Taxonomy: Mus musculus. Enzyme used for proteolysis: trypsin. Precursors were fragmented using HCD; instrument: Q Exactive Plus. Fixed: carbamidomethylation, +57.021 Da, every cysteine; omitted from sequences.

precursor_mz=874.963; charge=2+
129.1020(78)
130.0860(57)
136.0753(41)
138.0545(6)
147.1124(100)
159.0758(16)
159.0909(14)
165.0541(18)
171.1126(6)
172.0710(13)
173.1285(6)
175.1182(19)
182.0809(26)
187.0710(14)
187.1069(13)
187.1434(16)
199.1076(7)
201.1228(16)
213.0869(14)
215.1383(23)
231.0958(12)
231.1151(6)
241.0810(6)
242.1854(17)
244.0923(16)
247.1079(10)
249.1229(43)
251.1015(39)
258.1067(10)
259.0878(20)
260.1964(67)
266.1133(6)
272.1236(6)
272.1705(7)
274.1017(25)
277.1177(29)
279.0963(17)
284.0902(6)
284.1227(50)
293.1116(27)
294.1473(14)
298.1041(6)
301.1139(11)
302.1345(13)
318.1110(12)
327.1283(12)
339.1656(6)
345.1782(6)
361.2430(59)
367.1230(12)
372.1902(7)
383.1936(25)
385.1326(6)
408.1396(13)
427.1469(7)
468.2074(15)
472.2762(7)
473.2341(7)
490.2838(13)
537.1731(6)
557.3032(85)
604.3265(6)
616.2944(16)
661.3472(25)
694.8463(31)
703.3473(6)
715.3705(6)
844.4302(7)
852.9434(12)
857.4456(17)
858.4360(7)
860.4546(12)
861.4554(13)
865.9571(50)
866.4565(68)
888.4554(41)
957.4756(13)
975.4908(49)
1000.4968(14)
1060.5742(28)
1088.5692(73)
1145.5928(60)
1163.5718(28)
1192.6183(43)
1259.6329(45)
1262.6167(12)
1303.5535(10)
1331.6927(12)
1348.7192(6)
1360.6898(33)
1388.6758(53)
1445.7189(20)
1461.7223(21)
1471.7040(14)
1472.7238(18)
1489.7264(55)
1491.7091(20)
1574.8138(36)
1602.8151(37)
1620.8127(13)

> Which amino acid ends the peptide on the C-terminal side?
Lysine (K)

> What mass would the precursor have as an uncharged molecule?
The value is 1747.911 Da, the product of (m/z − 1.00728) and 2.

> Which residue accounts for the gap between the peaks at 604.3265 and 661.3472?
The peaks are 57.0207 apart, matching glycine (G) with residue mass 57.0215.

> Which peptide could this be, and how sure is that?
(ac)-ASTVRPSFSLGNETLK, 0.99

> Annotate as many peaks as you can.
y1 147.1124, y2 260.1964, y3 361.2430, y4 490.2838, y5 604.3265, y6 661.3472, y11 1192.6183, y12 1348.7192, b3 302.1345, b5 557.3032, b8 888.4554, b9 975.4908, b10 1088.5692, b11 1145.5928, b12 1259.6329, b13 1388.6758, b13^2+ 694.8463, b14 1489.7264, b15 1602.8151, y1-H2O 129.1020, y1-NH3 130.0860, y2-H2O 242.1854, y4-H2O 472.2762, y8-NH3 844.4302, y12-NH3 1331.6927, b3-H2O 284.1227, b4-H2O 383.1936, b9-H2O 957.4756, b14-H2O 1471.7040, a8 860.4546, a10 1060.5742, a13 1360.6898, a14 1461.7223, a15 1574.8138, precursor-H2O^2+ 865.9571, precursor-NH3^2+ 866.4565, int LG 171.1126, int GN 172.0710, int TV-CO 173.1285, int TL-CO 187.1434, int TV 201.1228, int ET-H2O 213.0869, int TL 215.1383, int ET 231.0958, int NE 244.0923, int GNE 301.1139, a8 M+1 861.4554

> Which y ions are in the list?
y1, y2, y3, y4, y5, y6, y11 and y12.

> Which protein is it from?
Xaa-Pro dipeptidase (Pepd, Q11136), residues 2 to 17.